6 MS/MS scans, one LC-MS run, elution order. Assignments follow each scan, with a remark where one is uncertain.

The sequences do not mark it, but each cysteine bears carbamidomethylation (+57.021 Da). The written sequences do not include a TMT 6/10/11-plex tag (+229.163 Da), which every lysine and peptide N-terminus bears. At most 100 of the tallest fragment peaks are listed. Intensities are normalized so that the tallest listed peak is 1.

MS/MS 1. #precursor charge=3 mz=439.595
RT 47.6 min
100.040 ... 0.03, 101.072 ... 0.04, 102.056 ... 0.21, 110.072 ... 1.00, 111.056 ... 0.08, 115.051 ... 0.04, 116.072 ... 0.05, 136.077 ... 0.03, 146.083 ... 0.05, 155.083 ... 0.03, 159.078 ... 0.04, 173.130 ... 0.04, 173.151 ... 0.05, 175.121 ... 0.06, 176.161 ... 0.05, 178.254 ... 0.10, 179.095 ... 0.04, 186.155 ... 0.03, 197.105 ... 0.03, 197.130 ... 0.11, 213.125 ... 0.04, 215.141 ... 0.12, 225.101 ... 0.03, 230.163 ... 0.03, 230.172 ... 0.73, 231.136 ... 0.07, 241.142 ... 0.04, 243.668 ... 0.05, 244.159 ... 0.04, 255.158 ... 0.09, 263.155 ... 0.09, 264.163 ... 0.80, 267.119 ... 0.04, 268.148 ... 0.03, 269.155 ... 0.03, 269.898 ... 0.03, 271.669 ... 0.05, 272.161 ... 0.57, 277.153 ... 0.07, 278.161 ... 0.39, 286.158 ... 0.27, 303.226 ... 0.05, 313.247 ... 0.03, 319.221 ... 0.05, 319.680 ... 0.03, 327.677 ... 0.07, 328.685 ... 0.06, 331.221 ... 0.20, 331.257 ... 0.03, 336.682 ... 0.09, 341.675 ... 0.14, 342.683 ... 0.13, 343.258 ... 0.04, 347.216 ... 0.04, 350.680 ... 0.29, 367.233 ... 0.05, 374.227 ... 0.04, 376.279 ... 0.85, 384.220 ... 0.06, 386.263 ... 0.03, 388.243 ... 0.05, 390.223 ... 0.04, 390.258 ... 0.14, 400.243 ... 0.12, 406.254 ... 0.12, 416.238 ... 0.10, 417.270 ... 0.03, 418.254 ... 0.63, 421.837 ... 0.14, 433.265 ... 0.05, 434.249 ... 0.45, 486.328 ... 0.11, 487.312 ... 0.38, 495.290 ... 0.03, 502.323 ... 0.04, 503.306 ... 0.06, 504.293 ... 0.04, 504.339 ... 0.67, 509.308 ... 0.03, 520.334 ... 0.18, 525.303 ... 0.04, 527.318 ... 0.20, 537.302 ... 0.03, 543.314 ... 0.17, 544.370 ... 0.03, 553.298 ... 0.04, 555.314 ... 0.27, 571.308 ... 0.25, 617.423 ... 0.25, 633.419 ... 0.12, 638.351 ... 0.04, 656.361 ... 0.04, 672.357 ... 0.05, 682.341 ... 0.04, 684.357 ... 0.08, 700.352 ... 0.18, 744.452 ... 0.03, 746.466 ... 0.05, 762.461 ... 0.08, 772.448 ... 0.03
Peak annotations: 101.072 (imm Q), 102.056 (imm E), 110.072 (imm H), 230.172 (tag ion), 244.159 (y2-NH3^2), 277.153 (b3-H2O^2), 286.158 (b3^2), 303.226 (a1), 331.221 (b1), 341.675 (b4-H2O^2), 350.680 (b4^2), 376.279 (y1), 390.258 (a2), 400.243 (b2-H2O), 418.254 (b2), 486.328 (y2-H2O), 487.312 (y2-NH3), 504.339 (y2), 543.314 (a3), 553.298 (b3-H2O), 571.308 (b3), 617.423 (y3), 672.357 (a4), 682.341 (b4-H2O), 700.352 (b4), 746.466 (y4)
Putative peptide: TSH(ox)EIQK (prob. 0.65)

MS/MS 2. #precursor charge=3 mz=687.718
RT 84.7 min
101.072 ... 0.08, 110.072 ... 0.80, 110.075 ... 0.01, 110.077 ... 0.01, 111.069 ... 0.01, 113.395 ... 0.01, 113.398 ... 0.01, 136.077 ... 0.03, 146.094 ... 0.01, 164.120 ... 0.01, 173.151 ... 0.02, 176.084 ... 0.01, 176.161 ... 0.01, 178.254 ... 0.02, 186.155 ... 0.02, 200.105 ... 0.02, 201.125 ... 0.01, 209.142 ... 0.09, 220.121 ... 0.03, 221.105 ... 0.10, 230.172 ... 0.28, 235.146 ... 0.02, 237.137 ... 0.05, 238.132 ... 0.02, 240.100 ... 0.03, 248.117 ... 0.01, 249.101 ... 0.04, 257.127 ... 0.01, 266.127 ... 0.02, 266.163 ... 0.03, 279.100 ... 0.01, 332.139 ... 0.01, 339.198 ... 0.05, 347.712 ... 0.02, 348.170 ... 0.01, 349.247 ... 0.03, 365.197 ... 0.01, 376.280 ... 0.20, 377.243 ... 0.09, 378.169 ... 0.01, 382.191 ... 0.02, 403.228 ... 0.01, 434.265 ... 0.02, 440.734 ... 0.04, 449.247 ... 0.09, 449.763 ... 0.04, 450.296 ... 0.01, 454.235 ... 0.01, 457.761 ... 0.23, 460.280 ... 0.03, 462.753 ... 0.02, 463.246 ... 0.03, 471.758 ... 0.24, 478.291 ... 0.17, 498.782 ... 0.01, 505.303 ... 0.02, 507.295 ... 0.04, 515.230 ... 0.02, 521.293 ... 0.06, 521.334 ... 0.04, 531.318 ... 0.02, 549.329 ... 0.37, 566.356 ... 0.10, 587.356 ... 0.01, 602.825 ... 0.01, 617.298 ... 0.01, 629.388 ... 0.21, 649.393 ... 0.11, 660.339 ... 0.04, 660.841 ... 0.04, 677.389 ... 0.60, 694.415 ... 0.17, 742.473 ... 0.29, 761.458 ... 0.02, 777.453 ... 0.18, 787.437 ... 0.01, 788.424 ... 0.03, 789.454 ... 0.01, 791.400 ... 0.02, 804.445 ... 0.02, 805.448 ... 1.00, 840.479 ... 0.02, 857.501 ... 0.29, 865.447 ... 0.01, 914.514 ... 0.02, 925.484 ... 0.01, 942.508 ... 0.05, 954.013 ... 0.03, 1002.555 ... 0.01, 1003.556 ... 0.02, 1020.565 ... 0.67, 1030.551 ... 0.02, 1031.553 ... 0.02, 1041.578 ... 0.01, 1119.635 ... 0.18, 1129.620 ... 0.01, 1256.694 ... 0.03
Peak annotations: 101.072 (imm Q), 110.072 (imm H), 136.077 (imm Y), 200.105 (internal-AQ), 209.142 (internal-HV-CO), 230.172 (tag ion), 237.137 (internal-HV), 238.132 (internal-QH-CO), 257.127 (internal-QQ), 266.127 (internal-QH), 279.100 (internal-YD), 349.247 (a1), 365.197 (internal-QHV), 376.280 (y1), 377.243 (b1), 378.169 (internal-VYD), 450.296 (a2), 460.280 (b2-H2O), 462.753 (b6-H2O^2), 463.246 (b6-NH3^2), 471.758 (b6^2), 478.291 (b2), 515.230 (internal-HVYD), 521.293 (b7^2), 521.334 (a3), 531.318 (b3-H2O), 549.329 (b3), 602.825 (b8^2), 629.388 (y4), 649.393 (a4), 660.339 (b9^2), 660.841 (b9^2 M+1), 677.389 (b4), 742.473 (y5), 777.453 (a5), 787.437 (b5-H2O), 788.424 (b5-NH3), 805.448 (b5), 840.479 (y6-NH3), 857.501 (y6), 914.514 (a6), 925.484 (b6-NH3), 942.508 (b6), 1002.555 (y7-H2O), 1003.556 (y7-H2O M+1), 1020.565 (y7), 1041.578 (b7), 1119.635 (y8), 1256.694 (y9)
Putative peptide: FTAQQHVYDIN(-nh3)GVK (prob. 0.70)

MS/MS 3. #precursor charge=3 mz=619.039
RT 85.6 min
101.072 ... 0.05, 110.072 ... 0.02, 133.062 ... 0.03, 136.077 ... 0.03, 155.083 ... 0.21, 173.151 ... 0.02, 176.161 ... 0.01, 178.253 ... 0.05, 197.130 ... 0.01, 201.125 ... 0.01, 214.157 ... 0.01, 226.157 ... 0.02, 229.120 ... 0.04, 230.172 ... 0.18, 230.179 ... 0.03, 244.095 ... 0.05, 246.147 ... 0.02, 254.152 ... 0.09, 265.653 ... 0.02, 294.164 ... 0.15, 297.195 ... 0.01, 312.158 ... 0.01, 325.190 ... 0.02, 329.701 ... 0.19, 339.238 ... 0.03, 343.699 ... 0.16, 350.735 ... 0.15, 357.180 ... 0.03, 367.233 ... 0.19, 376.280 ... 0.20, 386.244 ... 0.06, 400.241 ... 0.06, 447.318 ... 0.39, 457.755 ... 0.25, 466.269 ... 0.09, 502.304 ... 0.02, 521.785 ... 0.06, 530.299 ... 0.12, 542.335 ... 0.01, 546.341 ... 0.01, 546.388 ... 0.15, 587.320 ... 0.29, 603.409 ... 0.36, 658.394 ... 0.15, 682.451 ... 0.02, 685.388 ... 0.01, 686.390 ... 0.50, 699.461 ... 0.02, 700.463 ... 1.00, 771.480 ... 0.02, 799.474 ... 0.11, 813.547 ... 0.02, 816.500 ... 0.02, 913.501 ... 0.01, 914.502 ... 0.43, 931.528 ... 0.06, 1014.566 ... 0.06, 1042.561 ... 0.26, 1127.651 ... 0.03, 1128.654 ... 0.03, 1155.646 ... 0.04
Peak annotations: 101.072 (imm Q), 110.072 (imm H), 136.077 (imm Y), 155.083 (internal-PG), 201.125 (internal-ID-CO), 229.120 (internal-ID), 230.172 (tag ion), 244.095 (internal-DQ), 254.152 (internal-PGV), 265.653 (b2^2), 294.164 (b3^2), 325.190 (internal-PGVA), 339.238 (a1), 343.699 (b4^2), 350.735 (y5^2), 357.180 (internal-IDQ), 367.233 (b1), 376.280 (y1), 400.241 (b5^2), 447.318 (y2), 457.755 (b6^2), 502.304 (a2), 521.785 (b7^2), 530.299 (b2), 546.388 (y3), 587.320 (b3), 603.409 (y4), 658.394 (a4), 686.390 (b4), 700.463 (y5), 771.480 (a5), 799.474 (b5), 813.547 (y6), 914.502 (b6), 1014.566 (a7), 1042.561 (b7), 1127.651 (a8), 1128.654 (a8 M+1), 1155.646 (b8)
Putative peptide: HYGVIDQIPGVAK (prob. 0.99)
Formula: C80[13C]8H141N19[15N]2O22

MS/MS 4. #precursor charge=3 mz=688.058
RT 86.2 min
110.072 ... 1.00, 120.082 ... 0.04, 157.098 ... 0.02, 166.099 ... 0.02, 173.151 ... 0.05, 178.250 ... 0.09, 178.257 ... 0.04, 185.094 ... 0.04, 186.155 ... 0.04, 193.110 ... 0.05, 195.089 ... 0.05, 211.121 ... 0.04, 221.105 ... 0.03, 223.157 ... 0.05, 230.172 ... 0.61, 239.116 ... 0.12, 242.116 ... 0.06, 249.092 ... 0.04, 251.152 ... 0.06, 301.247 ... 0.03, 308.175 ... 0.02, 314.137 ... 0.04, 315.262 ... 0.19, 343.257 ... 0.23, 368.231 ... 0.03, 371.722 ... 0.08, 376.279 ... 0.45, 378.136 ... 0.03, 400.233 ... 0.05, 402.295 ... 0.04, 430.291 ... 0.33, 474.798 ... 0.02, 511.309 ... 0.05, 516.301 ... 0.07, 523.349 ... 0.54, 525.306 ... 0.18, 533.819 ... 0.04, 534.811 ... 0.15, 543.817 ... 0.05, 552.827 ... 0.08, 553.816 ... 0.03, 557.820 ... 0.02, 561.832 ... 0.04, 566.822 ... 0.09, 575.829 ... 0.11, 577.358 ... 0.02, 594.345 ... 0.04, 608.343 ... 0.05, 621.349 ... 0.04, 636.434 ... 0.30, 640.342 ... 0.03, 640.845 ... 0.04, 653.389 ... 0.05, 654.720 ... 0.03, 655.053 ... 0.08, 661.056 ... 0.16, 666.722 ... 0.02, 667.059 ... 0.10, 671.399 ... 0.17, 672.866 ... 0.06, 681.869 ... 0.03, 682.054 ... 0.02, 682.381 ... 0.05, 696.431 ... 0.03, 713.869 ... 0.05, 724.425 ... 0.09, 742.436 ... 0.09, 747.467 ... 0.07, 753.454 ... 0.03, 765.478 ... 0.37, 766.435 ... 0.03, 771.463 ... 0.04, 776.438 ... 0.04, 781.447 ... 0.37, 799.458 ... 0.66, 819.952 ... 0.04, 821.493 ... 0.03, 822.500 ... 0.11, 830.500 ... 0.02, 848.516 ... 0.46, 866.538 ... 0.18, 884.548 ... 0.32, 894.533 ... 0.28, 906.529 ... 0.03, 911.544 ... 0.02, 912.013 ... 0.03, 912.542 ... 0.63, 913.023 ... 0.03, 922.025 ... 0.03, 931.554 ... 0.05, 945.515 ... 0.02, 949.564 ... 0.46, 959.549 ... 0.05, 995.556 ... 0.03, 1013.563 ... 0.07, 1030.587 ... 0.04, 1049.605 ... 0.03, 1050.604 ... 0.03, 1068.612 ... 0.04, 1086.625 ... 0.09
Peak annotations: 110.072 (imm H), 120.082 (imm F), 211.121 (internal-HT-CO), 221.105 (internal-HT-H2O), 223.157 (internal-LH-CO), 230.172 (tag ion), 239.116 (internal-HT), 242.116 (internal-P(ox)Q), 249.092 (internal-TM(ox)), 251.152 (internal-LH), 308.175 (internal-GLH), 315.262 (a1), 343.257 (b1), 376.279 (y1), 378.136 (internal-TM(ox)E), 402.295 (a2), 430.291 (b2), 516.301 (b8-H2O^2), 523.349 (y2), 525.306 (b8^2), 566.822 (b9-H2O^2), 575.829 (b9^2), 636.434 (y3), 640.342 (b10-H2O^2), 640.845 (b10-H2O^2 M+1), 653.389 (b4-H2O), 666.722 (p-CH4SO^3), 671.399 (b4), 682.054 (p-H2O^3), 682.381 (p-NH3^3), 713.869 (b11^2), 724.425 (b5-H2O), 742.436 (b5), 747.467 (y4-H2O), 765.478 (y4), 771.463 (a6), 781.447 (b6-H2O), 799.458 (b6), 848.516 (y5-CH4SO), 884.548 (a7), 894.533 (b7-H2O), 912.542 (b7), 949.564 (y6-CH4SO), 995.556 (y6-H2O), 1013.563 (y6), 1049.605 (b8), 1050.604 (b8 M+1), 1086.625 (y7-CH4SO)
Putative peptide: ISP(ox)QAGLHTM(ox)ELFK (prob. 0.75)

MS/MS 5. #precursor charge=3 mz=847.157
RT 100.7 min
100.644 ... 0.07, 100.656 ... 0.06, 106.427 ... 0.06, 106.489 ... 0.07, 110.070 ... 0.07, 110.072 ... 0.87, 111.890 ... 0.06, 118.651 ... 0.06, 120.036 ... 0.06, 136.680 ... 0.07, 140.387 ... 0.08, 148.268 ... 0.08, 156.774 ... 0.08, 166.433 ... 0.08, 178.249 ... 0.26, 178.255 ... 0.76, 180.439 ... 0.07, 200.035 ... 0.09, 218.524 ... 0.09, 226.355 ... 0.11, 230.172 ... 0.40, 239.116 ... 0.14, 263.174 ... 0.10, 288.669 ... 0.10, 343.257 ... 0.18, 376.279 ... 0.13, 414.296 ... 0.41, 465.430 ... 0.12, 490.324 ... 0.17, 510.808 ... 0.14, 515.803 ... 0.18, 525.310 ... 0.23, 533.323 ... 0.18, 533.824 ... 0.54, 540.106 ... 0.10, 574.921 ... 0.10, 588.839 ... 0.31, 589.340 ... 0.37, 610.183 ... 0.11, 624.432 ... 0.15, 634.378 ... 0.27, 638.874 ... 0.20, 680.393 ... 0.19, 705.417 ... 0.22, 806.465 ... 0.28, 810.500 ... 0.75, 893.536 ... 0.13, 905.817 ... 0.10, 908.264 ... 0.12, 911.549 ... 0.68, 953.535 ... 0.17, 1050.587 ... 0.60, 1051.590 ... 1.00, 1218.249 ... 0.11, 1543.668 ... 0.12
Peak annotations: 110.072 (imm H), 230.172 (tag ion), 239.116 (internal-TH), 343.257 (b1), 376.279 (y1), 414.296 (b2), 490.324 (y2), 515.803 (b8-H2O^2), 588.839 (b9^2), 589.340 (b9^2 M+1), 624.432 (b4), 634.378 (y4), 705.417 (y5), 806.465 (y6), 810.500 (b6), 893.536 (b7-H2O), 911.549 (b7), 953.535 (y7), 1050.587 (y8)
Putative peptide: LAPLADTHQVTLPFTAGSNK (prob. 0.99)
Formula: C109[13C]8H189N27[15N]2O33

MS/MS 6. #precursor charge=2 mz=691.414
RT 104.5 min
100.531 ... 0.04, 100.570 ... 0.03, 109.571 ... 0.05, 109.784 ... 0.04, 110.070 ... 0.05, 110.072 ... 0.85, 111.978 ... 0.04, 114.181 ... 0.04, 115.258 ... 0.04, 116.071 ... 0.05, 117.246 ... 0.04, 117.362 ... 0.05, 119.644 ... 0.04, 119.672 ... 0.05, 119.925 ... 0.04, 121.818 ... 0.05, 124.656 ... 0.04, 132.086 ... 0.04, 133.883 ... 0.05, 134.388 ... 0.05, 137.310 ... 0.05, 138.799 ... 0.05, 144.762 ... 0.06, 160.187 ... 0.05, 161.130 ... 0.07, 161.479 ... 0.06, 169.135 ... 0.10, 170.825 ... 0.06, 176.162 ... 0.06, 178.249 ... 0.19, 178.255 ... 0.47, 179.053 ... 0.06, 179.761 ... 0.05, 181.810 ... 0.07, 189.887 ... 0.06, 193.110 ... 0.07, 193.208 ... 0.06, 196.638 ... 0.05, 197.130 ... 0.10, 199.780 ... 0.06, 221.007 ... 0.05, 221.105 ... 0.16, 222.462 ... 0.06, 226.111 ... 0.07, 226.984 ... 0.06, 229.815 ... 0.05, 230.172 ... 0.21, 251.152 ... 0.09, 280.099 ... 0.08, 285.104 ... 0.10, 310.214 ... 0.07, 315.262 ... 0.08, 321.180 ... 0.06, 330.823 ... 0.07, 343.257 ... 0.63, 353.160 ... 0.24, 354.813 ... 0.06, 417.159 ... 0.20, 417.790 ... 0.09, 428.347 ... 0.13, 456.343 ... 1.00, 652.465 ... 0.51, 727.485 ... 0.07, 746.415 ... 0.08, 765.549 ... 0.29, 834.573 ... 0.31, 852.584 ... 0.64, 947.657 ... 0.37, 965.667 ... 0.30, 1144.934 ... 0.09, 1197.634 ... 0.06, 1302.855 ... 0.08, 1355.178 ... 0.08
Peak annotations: 110.072 (imm H), 169.135 (internal-PV-CO), 197.130 (internal-PV), 230.172 (tag ion), 251.152 (internal-IH), 280.099 (y2), 285.104 (internal-HM(ox)), 310.214 (internal-IPV), 315.262 (a1), 343.257 (b1), 353.160 (y3-CH4SO), 417.159 (y3), 428.347 (a2), 456.343 (b2), 652.465 (b4), 765.549 (b5), 834.573 (b6-H2O), 852.584 (b6), 947.657 (b7-H2O), 965.667 (b7)
Putative peptide: LIPVLSIHM(ox)N (prob. 0.98)
Formula: C60[13C]4H109N14[15N]O16S

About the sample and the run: The sample analysed here came from Desulfitobacterium hafniense DCB-2. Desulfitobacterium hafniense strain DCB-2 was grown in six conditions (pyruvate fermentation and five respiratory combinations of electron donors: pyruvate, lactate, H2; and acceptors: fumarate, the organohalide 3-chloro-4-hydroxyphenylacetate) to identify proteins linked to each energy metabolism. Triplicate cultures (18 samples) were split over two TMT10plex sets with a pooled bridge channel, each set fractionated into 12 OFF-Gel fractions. Recorded for this sample: strain: DCB-2; material: cells; extract: OFF-Gel peptide fraction; fraction: 09. Proteolysis: trypsin. Peptides were fragmented with HCD and the spectra were recorded on Orbitrap Fusion Lumos.